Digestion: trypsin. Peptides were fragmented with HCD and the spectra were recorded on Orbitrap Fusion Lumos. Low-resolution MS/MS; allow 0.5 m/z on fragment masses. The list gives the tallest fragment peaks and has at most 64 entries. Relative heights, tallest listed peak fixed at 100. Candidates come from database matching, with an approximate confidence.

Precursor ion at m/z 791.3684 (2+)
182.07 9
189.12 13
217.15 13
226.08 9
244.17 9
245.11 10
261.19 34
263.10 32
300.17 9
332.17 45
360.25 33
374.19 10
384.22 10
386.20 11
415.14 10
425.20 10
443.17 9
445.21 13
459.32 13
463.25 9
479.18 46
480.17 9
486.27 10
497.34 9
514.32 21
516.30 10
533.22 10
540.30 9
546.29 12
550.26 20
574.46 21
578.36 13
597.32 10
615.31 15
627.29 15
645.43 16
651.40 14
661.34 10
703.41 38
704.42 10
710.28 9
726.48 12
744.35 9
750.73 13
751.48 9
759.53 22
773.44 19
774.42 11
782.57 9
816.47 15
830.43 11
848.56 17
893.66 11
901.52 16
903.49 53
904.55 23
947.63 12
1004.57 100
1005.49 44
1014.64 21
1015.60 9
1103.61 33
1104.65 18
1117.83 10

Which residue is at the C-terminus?
K, lysine.

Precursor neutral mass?
In daltons, 1580.722, from (m/z − 1.00728) × 2.

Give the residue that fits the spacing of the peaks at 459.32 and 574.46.
The separation is 115.14, consistent with aspartate (D) at residue mass 115.03.

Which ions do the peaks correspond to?
189.12: a2, 217.15: b2, 244.17: y2-17, 261.19: y2, 332.17: b3, 360.25: y3, 459.32: y4, 479.18: b4, 480.17: b4 iso1, 550.26: a5, 574.46: y5, 578.36: b5, 661.34: b6-18, 703.41: y6, 704.42: y6 iso1, 782.57: p-18^2, 816.47: y7, 903.49: y8, 904.55: y8 iso1, 1004.57: y9, 1005.49: y9 iso1, 1103.61: y10, 1104.65: y10 iso1

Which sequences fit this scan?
{"SEDM(ox)VTSIEDVVNK": "99%"}